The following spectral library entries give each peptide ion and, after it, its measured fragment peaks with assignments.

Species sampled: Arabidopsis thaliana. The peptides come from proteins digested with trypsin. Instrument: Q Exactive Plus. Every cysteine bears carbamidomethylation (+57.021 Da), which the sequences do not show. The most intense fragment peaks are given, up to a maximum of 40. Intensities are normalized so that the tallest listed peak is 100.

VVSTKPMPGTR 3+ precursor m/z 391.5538
84.045 3
84.081 12 Imm-K-NH3
86.097 10
92.017 1
102.055 2
110.072 5
116.071 2
120.081 3
129.103 54
130.086 3
136.076 8
143.082 1
147.113 5
149.024 100
161.093 2
167.034 21
171.150 26 a2
173.129 4
175.119 6 y1
187.144 1
199.144 6 b2
207.114 1 y4-NH3^2
210.025 2
212.140 2
230.150 5
279.159 2
299.172 2
356.740 1
374.157 2
385.206 2 y7-NH3^2
393.719 5 y7^2
413.215 2 y4-NH3
430.242 9 y4
487.758 4 y9^2
537.295 2 y10^2
547.294 2
561.282 2 y5
618.332 2
658.335 45 y6
786.433 2 y7
How sure: secure

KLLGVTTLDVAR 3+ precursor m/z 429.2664
92.017 10
98.984 51
110.071 7
120.081 11
126.037 10
129.102 39
149.044 7
160.042 7
167.055 12
170.060 8
175.119 23 y1
176.019 7
178.053 12
186.058 7
187.107 7
187.144 14
200.020 12
208.953 33
210.025 55
212.040 8
218.030 93
218.063 14
246.155 16 y2
318.921 7
341.017 8
345.224 41 y3
355.270 8 b3
359.028 89
412.290 11 b4
460.251 100 y4
483.361 7 a5
511.360 20 b5
551.305 10
573.334 32 y5
594.395 11 b6-H2O
612.401 7 b6
674.383 18 y6
695.442 10 b7-H2O
713.459 16 b7
739.399 7
How sure: secure

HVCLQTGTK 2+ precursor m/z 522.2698
74.061 42 Imm-T
84.045 14 Imm-Q-NH3
84.081 27 Imm-K-NH3
86.097 24 Imm-L/I
92.017 12
101.072 11 Imm-Q
110.072 75 Imm-H
116.071 10
120.081 9
129.102 42 y1-H2O
130.087 21 y1-NH3
143.082 16
147.113 31 y1
161.092 32
167.056 9
171.076 13
175.119 14
178.054 13
189.087 20
194.031 8
209.140 56 a2
210.026 100
226.120 8
237.135 39 b2
248.160 8 y2
299.062 11
300.061 15
301.059 17
305.182 9 y3
406.230 11 y4
418.995 8
513.278 7
513.767 8
665.331 9
666.340 21
753.366 10
807.404 40 y7
854.417 19
906.471 15 y8
941.449 8
How sure: secure

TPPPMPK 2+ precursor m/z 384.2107
57.071 9
60.045 10
70.066 100 Imm-P
71.086 19
72.082 37
72.889 6
74.061 23 a1
84.045 13
84.081 50 Imm-K-NH3
85.102 10
86.097 95
92.017 7
101.071 10
102.056 14
104.053 9 Imm-M
110.072 9
120.081 7
129.103 49 y1-H2O
130.087 15 y1-NH3
136.076 17
143.118 23
147.113 27 y1
153.102 6
171.113 61 a2
175.119 17
199.108 19 b2
226.154 7 y2-H2O
234.145 10
239.972 59
244.166 21 y2
257.983 17
285.160 17 y5^2
295.104 7
321.176 12
326.153 10 PPM internal
333.685 29 y6^2
375.204 6 y3
472.261 15 y4
512.294 6
569.312 65 y5
How sure: secure